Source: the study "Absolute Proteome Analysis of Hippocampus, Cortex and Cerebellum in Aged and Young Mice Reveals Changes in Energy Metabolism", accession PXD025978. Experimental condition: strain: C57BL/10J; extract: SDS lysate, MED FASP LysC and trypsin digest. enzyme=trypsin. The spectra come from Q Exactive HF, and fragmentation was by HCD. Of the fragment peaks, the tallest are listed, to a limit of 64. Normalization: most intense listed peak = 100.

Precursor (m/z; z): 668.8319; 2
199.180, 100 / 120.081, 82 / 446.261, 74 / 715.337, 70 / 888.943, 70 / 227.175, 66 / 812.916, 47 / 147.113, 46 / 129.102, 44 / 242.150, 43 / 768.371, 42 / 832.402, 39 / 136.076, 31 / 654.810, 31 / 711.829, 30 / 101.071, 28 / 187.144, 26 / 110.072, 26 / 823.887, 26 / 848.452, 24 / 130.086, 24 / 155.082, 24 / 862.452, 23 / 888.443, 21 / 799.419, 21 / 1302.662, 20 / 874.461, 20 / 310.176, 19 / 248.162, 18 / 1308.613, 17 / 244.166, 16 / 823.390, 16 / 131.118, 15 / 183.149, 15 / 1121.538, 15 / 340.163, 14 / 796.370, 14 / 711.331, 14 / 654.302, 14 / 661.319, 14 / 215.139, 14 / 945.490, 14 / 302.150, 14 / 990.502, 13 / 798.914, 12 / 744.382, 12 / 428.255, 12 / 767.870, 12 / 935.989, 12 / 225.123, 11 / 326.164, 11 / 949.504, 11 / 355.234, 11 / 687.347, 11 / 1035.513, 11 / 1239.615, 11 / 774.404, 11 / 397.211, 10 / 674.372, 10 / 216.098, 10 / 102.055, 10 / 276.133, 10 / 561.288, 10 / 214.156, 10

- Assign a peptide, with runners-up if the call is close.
  PGFFNLESSNPK
Probability: 99%

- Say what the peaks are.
  147.113: y1, 244.166: y2, 661.319: y6, 774.404: y7, 888.443: y8, 1035.513: y9, 1239.615: y11, 155.082: b2, 302.150: b3, 129.102: y1-H2O, 130.086: y1-NH3, 102.055: imm(E), 120.081: imm(F)

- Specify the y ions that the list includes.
  y1, y2, y6, y7, y8, y9 and y11.

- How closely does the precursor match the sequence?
  The theoretical m/z is 668.8302, which gives an error of +2.5 ppm.

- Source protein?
  Laminin subunit gamma-1 (Lamc1, P02468), residues 477 to 488.

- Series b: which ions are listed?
  b2 and b3.